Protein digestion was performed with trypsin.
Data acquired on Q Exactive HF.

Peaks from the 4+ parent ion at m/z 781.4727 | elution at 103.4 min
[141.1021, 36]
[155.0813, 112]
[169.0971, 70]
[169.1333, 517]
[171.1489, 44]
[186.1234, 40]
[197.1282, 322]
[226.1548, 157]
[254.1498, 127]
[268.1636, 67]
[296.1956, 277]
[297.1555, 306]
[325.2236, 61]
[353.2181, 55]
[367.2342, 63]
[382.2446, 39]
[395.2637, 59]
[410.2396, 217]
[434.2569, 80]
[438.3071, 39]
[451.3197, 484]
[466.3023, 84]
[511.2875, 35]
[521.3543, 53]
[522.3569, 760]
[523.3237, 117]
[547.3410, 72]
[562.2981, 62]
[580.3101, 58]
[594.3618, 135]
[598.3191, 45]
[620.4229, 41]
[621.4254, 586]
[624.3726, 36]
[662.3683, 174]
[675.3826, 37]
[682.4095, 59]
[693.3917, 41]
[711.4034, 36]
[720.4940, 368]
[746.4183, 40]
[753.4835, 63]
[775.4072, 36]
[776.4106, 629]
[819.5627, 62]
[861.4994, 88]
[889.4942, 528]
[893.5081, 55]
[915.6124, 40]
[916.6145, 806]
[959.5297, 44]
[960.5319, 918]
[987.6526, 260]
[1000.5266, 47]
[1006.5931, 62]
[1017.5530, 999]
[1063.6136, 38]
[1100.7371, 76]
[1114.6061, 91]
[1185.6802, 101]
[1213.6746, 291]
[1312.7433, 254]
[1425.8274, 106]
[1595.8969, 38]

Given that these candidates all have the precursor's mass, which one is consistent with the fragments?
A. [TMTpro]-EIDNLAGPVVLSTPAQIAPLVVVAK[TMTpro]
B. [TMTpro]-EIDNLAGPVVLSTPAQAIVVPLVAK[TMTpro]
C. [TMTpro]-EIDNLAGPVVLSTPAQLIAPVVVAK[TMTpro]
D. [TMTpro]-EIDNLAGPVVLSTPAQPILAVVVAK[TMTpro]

Candidate C. Matched b and y ions stand at 17 for A, 14 for B, 19 for C and 16 for D.

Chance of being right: 0.99
Peak assignments: internal PA-CO at 141.1021, internal GP at 155.0813, internal PA at 169.0971, internal PV-CO at 169.1333, internal PV at 197.1282, internal GPV at 254.1498, internal APV at 268.1636, internal PVV at 296.1956, internal PAQ at 297.1555, internal GPVV at 353.2181, internal APVV at 367.2342, internal LIAP at 395.2637, internal PAQL at 410.2396, b1 at 434.2569, y1 at 451.3197, internal PVVVA at 466.3023, y2 at 522.3569, internal PAQLI at 523.3237, b2 at 547.3410, internal PAQLIA at 594.3618, y3 at 621.4254, b3 at 662.3683, y4 at 720.4940, b4 at 776.4106, y5 at 819.5627, a5 at 861.4994, b5 at 889.4942, y6 at 916.6145, b6 at 960.5319, y7 at 987.6526, b7-NH3 at 1000.5266, b7 at 1017.5530, y8 at 1100.7371, b8 at 1114.6061, a9 at 1185.6802, b9 at 1213.6746, b10 at 1312.7433, b11 at 1425.8274, b13-H2O at 1595.8969